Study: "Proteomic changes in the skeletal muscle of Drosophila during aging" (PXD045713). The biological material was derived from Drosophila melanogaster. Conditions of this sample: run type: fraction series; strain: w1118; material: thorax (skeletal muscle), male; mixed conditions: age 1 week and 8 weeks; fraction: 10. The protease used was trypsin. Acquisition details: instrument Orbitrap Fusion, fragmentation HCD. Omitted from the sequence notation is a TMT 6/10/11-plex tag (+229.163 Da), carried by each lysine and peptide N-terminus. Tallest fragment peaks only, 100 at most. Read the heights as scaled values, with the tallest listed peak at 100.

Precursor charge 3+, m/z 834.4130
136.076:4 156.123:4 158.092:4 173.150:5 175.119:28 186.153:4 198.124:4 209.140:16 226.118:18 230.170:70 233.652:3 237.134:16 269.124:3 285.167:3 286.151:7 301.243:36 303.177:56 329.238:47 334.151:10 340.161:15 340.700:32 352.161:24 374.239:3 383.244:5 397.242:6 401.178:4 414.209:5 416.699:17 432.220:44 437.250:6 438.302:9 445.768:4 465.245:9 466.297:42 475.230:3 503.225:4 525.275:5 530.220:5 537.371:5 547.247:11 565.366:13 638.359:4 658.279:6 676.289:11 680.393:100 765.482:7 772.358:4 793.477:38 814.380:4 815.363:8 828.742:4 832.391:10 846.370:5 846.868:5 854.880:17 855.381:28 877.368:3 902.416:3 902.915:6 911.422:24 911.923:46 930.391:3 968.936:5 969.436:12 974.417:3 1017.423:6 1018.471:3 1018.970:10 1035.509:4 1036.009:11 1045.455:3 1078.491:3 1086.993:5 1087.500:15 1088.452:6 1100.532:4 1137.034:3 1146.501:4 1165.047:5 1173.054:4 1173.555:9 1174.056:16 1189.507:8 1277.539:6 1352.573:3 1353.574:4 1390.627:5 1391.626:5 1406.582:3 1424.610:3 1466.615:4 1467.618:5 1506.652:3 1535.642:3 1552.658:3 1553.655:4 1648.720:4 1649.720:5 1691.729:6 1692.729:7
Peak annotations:
175.119: y1
303.177: y2
432.220: y3
547.247: y4
676.289: y5
832.391: y6
416.699: y6(2+)
854.880: y14(2+)
911.422: y15(2+)
968.936: y16(2+)
1018.471: y17(2+)
1086.993: y18(2+)
329.238: b1
466.297: b2
233.652: b2(2+)
565.366: b3
680.393: b4
340.700: b4(2+)
793.477: b5
397.242: b5(2+)
445.768: b6(2+)
1035.509: b16(2+)
158.092: y1-NH3
285.167: y2-H2O
286.151: y2-NH3
414.209: y3-H2O
530.220: y4-NH3
658.279: y5-H2O
814.380: y6-H2O
815.363: y6-NH3
930.391: y7-NH3
1017.423: y8-NH3
1088.452: y9-NH3
1189.507: y10-NH3
1352.573: y11-NH3
1466.615: y12-NH3
1691.729: y14-NH3
846.370: y14-NH3(2+)
902.416: y15-H2O(2+)
902.915: y15-NH3(2+)
1078.491: y18-NH3(2+)
301.243: a1
438.302: a2
537.371: a3
765.482: a5
828.742: parent-NH3(3+)
198.124: internal PQ-CO
209.140: internal HV-CO
226.118: internal PQ
237.134: internal HV
340.161: internal PQN
352.161: internal HVD
401.178: internal DRE
465.245: internal HVDI
503.225: internal PQNY
136.076: imm. Y
230.170: tag ion
846.868: y14-NH3(2+)+i
855.381: y14(2+)+i
911.923: y15(2+)+i
1353.574: y11-NH3+i
1467.618: y12-NH3+i
1692.729: y14-NH3+i
Likeliest peptide: VHVDIPQNYTASDREDEQR [99%]
PTMs: only the fixed ones; Elemental formula: C102[13C]4H166N31[15N]O38; Cleavages seen: 12 of 18; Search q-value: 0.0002; Order taken from the database: Q7-D13